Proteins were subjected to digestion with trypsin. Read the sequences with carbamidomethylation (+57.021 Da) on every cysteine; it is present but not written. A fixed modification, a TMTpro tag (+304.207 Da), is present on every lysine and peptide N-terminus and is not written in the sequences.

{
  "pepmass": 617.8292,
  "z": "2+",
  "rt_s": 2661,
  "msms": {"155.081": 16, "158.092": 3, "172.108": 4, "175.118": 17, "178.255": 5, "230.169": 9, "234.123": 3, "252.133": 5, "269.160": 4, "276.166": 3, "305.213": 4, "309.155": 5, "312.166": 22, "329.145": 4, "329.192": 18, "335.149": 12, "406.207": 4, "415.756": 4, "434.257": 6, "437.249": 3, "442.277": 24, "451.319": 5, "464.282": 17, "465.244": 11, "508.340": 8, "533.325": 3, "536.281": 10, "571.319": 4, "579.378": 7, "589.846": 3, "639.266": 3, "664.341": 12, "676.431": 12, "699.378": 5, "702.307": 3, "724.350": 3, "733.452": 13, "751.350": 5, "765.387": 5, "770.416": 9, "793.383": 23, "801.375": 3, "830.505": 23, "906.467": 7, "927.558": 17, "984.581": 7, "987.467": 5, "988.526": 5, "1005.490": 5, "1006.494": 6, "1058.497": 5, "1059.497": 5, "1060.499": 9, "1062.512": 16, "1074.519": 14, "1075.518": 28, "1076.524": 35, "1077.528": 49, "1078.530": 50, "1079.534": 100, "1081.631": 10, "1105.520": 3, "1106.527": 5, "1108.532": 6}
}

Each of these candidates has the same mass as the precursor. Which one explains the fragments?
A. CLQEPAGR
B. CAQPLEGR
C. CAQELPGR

C. Matched fragment ions of the b and y series: 3 for A, 7 for B and 11 for C.

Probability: 99%
Fragment matches:
  442.28 y4
  793.38 b4
  312.17 y3-NH3
  329.19 y3
  175.12 y1
  664.34 b3
  465.24 b1
  536.28 b2
  770.42 y7
  906.47 b5
  765.39 a4
  699.38 y6
  571.32 y5
  305.21 whole tag
  329.15 int(AQE)
  158.09 y1-NH3
  437.25 a1